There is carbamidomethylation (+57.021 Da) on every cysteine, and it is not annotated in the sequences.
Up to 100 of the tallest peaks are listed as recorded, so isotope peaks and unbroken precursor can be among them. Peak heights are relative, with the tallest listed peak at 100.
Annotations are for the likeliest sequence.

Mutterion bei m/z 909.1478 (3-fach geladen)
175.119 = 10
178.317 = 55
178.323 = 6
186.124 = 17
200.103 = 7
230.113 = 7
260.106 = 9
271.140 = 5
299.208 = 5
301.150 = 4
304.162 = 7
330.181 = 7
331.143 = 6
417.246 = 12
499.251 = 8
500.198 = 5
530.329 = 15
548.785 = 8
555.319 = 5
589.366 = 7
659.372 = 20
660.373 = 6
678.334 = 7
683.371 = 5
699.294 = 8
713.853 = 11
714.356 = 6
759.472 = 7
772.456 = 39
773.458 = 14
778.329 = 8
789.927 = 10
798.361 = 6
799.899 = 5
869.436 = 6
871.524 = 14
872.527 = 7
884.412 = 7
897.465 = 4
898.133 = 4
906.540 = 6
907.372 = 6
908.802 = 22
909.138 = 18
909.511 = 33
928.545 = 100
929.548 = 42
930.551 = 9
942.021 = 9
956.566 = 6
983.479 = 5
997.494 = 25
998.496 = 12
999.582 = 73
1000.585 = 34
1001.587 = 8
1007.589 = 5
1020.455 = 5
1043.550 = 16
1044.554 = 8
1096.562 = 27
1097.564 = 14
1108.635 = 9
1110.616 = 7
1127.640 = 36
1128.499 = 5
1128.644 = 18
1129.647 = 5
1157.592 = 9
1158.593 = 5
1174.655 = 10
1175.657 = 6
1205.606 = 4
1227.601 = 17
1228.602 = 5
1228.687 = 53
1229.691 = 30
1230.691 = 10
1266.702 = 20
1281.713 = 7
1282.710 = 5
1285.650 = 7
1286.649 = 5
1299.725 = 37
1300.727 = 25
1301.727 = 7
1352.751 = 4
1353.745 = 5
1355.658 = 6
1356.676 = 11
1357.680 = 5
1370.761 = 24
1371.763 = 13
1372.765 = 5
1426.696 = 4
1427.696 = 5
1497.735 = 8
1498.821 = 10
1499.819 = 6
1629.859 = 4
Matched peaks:
- 175.12: y1 +R
- 304.16: y2 +E
- 417.25: y3 +I
- 530.33: y4 +I
- 659.37: y5 +E
- 772.46: y6 +L
- 871.52: y7 +V
- 928.55: y8 +G
- 999.58: y9 +A
- 1127.64: y10 +Q
- 1228.69: y11 +T
- 1299.73: y12 +A
- 1370.76: y13 +A
- 1498.82: y14 +Q
- 1629.86: y15 +M
- 299.21: b3 +IGK
- 683.37: b7
- 869.44: b9 +DA
- 997.49: b10 +Q
- 499.25: b10^2
- 1096.56: b11 +V
- 548.79: b11^2
- 1227.60: b12 +M
- 1355.66: b13 +Q
- 678.33: b13^2
- 1426.70: b14 +A
- 713.85: b14^2
- 1497.74: b15 +A
- 799.90: b16^2 +T
- 1110.62: y10-NH3
- 555.32: y10-H2O^2
- 1281.71: y12-H2O
- 1352.75: y13-H2O
- 1353.75: y13-NH3
- 1205.61: y23-NH3^2
- 909.14: precursor^3
- 186.12: int(GK)
- 200.10: int(AQ)
- 230.11: int(TQ)
- 260.11: int(MQ)
- 271.14: int(QAA)
- 301.15: int(ATQ)
- 331.14: int(MQA)
- 500.20: int(PDATD)
- 660.37: y5 iso1
- 714.36: b14^2 iso1
- 773.46: y6 iso1
- 872.53: y7 iso1
- 929.55: y8 iso1
- 930.55: y8 iso2
- 998.50: b10 iso1
- 1000.59: y9 iso1
- 1001.59: y9 iso2
- 1097.56: b11 iso1
- 1128.64: y10 iso1
- 1129.65: y10 iso2
- 1228.60: b12 iso1
- 1229.69: y11 iso1
- 1230.69: y11 iso2
- 1282.71: y12-H2O iso1
- 1300.73: y12 iso1
- 1301.73: y12 iso2
- 1371.76: y13 iso1
- 1372.77: y13 iso2
- 1427.70: b14 iso1
- 1499.82: y14 iso1
Candidate: IGKPDATDAQVMQAATQAGVLEIIER
Conf.: 99%
Theoretical neutral mass: 2724.4116 Da | Error: +3.6 ppm | Bonds covered: 19 of 25 | Precursor neutral mass: 2724.422 Da | Order not shown by the fragments: I1-K3, P4-T7, D8-A9

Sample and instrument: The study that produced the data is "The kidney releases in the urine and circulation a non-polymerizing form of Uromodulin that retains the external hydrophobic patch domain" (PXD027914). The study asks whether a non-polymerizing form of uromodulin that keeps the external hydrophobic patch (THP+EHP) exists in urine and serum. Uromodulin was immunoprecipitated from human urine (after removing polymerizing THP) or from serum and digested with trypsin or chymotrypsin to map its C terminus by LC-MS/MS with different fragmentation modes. Conditions of this sample: organism: Homo sapiens; method: Orbitrap Fusion Lumos, trypsin digest, EThcD. Digestion protease: trypsin. Fragmentation: HCD.